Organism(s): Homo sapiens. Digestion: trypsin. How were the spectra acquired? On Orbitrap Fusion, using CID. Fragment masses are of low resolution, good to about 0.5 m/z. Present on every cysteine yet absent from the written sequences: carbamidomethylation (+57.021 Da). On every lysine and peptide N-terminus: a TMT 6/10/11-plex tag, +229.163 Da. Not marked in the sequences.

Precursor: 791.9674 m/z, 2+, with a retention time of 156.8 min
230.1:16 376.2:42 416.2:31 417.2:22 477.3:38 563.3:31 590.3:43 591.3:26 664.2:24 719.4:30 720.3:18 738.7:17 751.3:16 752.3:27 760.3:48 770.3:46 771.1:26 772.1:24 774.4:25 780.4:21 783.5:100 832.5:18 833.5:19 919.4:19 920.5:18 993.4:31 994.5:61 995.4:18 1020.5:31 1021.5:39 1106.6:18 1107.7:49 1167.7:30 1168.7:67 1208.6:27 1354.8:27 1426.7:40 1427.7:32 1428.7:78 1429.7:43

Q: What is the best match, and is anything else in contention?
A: WFTSLELTK
How sure: 99%
Close rivals: n/a

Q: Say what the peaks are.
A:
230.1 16 unknown
376.2 42 y1
416.2 31 b1
417.2 22 unknown
477.3 38 y2
563.3 31 b2
590.3 43 y3
591.3 26 unknown
664.2 24 b3
719.4 30 y4
720.3 18 unknown
738.7 17 unknown
751.3 16 b4
752.3 27 unknown
760.3 48 unknown
770.3 46 unknown
771.1 26 unknown
772.1 24 unknown
774.4 25 unknown
780.4 21 unknown
783.5 100 unknown
832.5 18 y5
833.5 19 unknown
919.4 19 y6
920.5 18 unknown
993.4 31 b6
994.5 61 unknown
995.4 18 unknown
1020.5 31 y7
1021.5 39 unknown
1106.6 18 b7
1107.7 49 unknown
1167.7 30 y8
1168.7 67 unknown
1208.6 27 unknown
1354.8 27 unknown
1426.7 40 unknown
1427.7 32 unknown
1428.7 78 unknown
1429.7 43 unknown

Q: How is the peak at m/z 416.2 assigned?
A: What appears at m/z 416.2 is b1, namely the first residue (W), charge 1+.

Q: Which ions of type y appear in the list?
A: y1, y2, y3, y4, y5, y6, y7 and y8.